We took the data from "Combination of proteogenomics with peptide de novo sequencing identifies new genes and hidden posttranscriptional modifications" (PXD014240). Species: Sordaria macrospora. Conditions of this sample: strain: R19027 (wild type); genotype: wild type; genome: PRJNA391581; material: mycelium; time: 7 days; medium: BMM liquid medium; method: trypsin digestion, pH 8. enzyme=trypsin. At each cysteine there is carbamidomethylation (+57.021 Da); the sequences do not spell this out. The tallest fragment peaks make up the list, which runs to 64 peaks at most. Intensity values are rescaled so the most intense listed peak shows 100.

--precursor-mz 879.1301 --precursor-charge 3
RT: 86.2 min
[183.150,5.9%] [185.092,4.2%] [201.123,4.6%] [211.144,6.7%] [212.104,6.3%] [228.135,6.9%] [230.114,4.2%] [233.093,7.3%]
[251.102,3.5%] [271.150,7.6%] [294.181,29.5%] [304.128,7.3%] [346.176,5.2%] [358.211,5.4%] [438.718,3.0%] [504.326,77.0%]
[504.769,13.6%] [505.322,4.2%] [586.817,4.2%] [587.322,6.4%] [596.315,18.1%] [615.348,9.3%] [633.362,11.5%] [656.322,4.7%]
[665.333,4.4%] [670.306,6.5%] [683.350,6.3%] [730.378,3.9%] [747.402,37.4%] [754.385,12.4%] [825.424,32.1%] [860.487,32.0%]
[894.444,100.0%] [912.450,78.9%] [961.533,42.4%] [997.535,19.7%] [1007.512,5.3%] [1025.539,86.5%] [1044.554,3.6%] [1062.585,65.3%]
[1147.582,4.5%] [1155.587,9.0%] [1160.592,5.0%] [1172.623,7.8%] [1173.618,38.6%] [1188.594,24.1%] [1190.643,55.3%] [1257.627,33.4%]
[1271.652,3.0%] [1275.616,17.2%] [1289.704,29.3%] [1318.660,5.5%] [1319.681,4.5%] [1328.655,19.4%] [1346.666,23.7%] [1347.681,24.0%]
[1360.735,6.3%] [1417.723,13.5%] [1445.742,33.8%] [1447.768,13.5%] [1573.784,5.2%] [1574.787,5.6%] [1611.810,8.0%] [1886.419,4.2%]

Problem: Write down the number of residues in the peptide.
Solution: Residues: 24.

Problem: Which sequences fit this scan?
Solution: NRPLDSAASIYSAVQTTLNEPIFK
Reliability: 0.99

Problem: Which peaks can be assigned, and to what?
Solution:
183.150	internal PL-CO
201.123	internal SI
211.144	internal PL
212.104	internal QT-H2O
228.135	internal VQ
230.114	internal QT
233.093	internal YS-H2O
251.102	internal YS
271.150	b2
294.181	y2
358.211	internal PIF
504.326	y4
504.769	b10-NH3²⁺
586.817	y10-H2O²⁺
587.322	y10-NH3²⁺
596.315	b5
615.348	y5-H2O
633.362	y5
665.333	b6-H2O
683.350	b6
730.378	y6-NH3
747.402	y6
754.385	b7
825.424	b8
860.487	y7
894.444	b9-H2O
912.450	b9
961.533	y8
997.535	a10
1007.512	b10-H2O
1025.539	b10
1044.554	y9-H2O
1062.585	y9
1172.623	y10-H2O
1173.618	y10-NH3
1188.594	b11
1190.643	y10
1257.627	b12-H2O
1275.616	b12
1289.704	y11
1328.655	b13-H2O
1346.666	b13
1360.735	y12
1445.742	b14
1447.768	y13
1573.784	b15
1574.787	b15+i

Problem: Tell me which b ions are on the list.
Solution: b2, b5, b6, b7, b8, b9, b10, b11, b12, b13, b14 and b15.

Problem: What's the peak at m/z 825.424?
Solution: At m/z 825.424: b8, corresponding to the first 8 residues (NRPLDSAA), charge 1+.

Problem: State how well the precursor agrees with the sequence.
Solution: The calculated m/z comes out at 879.1291, for an error of +1.2 ppm.

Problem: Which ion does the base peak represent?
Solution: The peak at m/z 894.444 is the ion b9-H2O, which here means the first 9 residues (NRPLDSAAS), charge 1+ after loss of water.